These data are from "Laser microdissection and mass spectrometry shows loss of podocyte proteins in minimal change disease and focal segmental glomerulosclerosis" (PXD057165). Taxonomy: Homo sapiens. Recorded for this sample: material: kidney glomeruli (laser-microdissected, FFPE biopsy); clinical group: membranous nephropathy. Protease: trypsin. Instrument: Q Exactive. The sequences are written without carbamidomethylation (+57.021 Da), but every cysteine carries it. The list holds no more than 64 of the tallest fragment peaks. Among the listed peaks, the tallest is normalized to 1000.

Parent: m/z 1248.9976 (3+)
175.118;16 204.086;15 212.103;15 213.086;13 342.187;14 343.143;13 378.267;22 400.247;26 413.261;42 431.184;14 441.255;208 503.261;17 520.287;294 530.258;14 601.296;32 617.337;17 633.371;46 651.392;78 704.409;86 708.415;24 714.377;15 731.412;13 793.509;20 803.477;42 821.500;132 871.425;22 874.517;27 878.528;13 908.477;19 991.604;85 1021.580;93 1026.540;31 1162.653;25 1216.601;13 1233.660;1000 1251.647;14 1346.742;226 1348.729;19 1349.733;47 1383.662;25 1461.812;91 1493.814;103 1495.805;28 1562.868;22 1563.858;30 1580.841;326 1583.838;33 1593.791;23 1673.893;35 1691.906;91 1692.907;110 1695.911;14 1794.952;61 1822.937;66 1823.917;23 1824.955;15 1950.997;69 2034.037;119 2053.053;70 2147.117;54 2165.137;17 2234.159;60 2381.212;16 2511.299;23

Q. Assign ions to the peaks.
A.
- y1+, 175.12
- internal-PD, 213.09
- b4+, 342.19
- a5+, 413.26
- b5+, 441.26
- y4-NH3+, 503.26
- y4+, 520.29
- internal-PDFAV, 530.26
- internal-PDFAVA, 601.30
- y11++, 617.34
- y5+, 633.37
- b7+, 651.39
- y6+, 704.41
- b8+, 708.42
- b16++, 731.41
- a9+, 793.51
- y7+, 803.48
- b9+, 821.50
- y8+, 874.52
- b10+, 878.53
- b11+, 991.60
- y9+, 1021.58
- b21++, 1026.54
- y11+, 1233.66
- y12+, 1346.74
- b15+, 1348.73
- b16+, 1461.81
- y13+, 1493.81
- b17+, 1562.87
- y14+, 1580.84
- b18-H2O+, 1673.89
- b18+, 1691.91
- b18+ isotope, 1692.91
- a19+, 1794.95
- b19+, 1822.94
- b20+, 1951.00
- b21-H2O+, 2034.04
- b22-H2O+, 2147.12
- b22+, 2165.14
- b23-H2O+, 2234.16
- b24-H2O+, 2381.21

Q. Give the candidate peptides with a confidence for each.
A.
1) RGGAVPIGIGIGNADITEMQTISFIPDFAVAIPTFR, 99%

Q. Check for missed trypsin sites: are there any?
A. Count: 1. Location: after R1.

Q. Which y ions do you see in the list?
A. y1, y4, y5, y6, y7, y8, y9, y11, y12, y13 and y14.